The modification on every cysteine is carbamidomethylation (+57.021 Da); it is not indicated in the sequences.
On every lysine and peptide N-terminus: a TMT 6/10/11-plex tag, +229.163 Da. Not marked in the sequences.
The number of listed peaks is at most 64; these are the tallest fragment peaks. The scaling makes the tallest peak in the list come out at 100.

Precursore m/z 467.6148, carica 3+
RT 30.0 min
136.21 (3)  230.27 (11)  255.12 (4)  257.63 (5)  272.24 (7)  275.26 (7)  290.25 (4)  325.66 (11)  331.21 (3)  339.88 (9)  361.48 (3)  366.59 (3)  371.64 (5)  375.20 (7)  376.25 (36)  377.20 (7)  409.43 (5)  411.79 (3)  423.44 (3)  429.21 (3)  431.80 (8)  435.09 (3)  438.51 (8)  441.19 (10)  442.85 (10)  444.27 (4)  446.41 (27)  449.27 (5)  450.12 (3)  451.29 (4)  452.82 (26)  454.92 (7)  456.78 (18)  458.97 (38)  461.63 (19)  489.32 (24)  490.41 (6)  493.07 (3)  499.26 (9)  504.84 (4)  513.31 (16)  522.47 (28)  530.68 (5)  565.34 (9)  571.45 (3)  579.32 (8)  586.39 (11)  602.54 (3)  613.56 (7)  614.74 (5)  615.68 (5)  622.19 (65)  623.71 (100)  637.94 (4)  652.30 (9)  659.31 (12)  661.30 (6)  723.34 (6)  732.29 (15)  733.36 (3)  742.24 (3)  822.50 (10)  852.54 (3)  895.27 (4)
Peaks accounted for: 376.25 = y1 +K; 489.32 = y2 +L; 652.30 = y3 +Y; 723.34 = y4 +A; 852.54 = y5 +E; 339.88 = b3^2 +YRE; 375.20 = b4^2 +A; 456.78 = b5^2 +Y; 513.31 = b6^2 +L; 661.30 = b3-NH3; 461.63 = precursor-H2O^3; 377.20 = y1+i; 490.41 = y2+i
Candidate: YREAYLK - 0.99
Formula: C60[13C]8H107N13[15N]2O16
Precursor mass error: -0.3 ppm
Matched intensity: 23%
Bonds covered: 5 of 6
Neutral mass: 1399.823 Da

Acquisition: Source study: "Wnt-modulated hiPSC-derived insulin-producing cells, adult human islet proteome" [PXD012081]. The sample derives from Homo sapiens. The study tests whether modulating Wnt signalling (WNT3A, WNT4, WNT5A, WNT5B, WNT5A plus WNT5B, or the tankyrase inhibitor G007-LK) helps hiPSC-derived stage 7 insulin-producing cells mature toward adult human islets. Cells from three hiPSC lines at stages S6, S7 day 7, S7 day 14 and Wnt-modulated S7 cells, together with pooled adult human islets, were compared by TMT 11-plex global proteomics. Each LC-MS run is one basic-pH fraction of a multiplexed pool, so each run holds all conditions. Experimental condition: run type: fraction series; material: hiPSC-derived pancreatic endocrine cells and adult pancreatic islets (mixed in TMT pool); extract: basic pH reversed-phase peptide fraction. Digest: trypsin. Instrument used: Orbitrap Fusion. Fragmentation used: CID. Fragment masses are of low resolution, good to about 0.5 m/z.